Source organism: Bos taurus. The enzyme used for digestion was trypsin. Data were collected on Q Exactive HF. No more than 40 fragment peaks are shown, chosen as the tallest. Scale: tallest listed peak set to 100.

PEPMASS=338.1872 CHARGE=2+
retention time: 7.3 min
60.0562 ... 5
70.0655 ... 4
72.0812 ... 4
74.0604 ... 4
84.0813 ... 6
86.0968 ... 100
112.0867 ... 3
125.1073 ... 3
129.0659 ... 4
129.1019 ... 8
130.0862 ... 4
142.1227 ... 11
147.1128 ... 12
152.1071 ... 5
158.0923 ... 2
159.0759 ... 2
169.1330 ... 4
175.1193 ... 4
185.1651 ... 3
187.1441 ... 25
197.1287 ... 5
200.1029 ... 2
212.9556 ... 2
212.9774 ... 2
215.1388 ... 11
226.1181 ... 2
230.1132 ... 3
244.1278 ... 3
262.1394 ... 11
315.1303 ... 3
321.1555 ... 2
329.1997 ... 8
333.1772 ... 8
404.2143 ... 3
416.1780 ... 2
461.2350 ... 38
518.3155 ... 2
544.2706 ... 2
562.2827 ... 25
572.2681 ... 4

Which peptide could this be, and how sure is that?
1. LTGAADK	99%

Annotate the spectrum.
  74.06 immonium T
  84.08 immonium K-NH3
  86.10 immonium L/I
  129.07 internal GA
  129.10 y1-H2O
  130.09 y1-NH3
  147.11 y1
  159.08 internal TG
  187.14 a2
  197.13 b2-H2O
  200.10 internal GAA
  215.14 b2
  230.11 internal TGA
  244.13 y2-H2O
  262.14 y2
  315.13 internal GAAD
  333.18 y3
  404.21 y4
  461.24 y5
  544.27 y6-H2O
  562.28 y6

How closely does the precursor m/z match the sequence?
Calculation gives m/z 338.1872, hence an error of -0.1 ppm.